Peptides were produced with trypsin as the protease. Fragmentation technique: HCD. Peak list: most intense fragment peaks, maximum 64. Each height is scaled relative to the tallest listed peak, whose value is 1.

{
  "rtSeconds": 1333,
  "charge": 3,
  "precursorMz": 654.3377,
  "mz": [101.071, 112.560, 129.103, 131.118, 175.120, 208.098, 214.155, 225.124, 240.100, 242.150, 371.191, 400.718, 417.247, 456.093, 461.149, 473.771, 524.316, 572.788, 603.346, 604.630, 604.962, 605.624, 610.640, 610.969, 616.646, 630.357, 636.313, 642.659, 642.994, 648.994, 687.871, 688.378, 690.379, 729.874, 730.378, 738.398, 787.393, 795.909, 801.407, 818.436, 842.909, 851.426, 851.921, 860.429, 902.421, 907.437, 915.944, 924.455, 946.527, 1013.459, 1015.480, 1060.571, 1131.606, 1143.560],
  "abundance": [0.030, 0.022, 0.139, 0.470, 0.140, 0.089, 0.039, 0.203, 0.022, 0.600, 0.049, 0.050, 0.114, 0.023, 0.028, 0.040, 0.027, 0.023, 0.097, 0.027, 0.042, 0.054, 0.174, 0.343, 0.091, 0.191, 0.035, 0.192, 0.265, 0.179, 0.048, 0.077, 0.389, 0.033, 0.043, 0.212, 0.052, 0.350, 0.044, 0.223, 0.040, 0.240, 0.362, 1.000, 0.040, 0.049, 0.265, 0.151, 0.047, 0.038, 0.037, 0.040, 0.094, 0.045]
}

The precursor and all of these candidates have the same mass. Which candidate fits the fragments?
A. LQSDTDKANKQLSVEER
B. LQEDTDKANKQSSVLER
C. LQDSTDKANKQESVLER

B
Counting the matched b and y ions gives 4 for A, 20 for B and 6 for C.

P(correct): 0.99
Interpreted peaks: y1 175.120; y3 417.247; y5 603.346; y6 690.379; y7 818.436; y8 946.527; y8²⁺ 473.771; y9 1060.571; y10 1131.606; y11²⁺ 630.357; y12²⁺ 687.871; y13²⁺ 738.398; y14²⁺ 795.909; y15²⁺ 860.429; y16²⁺ 924.455; y16³⁺ 616.646; b2 242.150; b3 371.191; b9 1015.480; b10 1143.560; b11²⁺ 636.313; y7-NH3 801.407; y7-H2O²⁺ 400.718; y13-NH3²⁺ 729.874; y14-NH3²⁺ 787.393; y15-H2O²⁺ 851.426; y15-NH3²⁺ 851.921; y16-NH3²⁺ 915.944; b2-NH3 225.124; a2 214.155; internal-EDTD 461.149; imm Q 101.071; y12²⁺+i 688.378; y13-NH3²⁺+i 730.378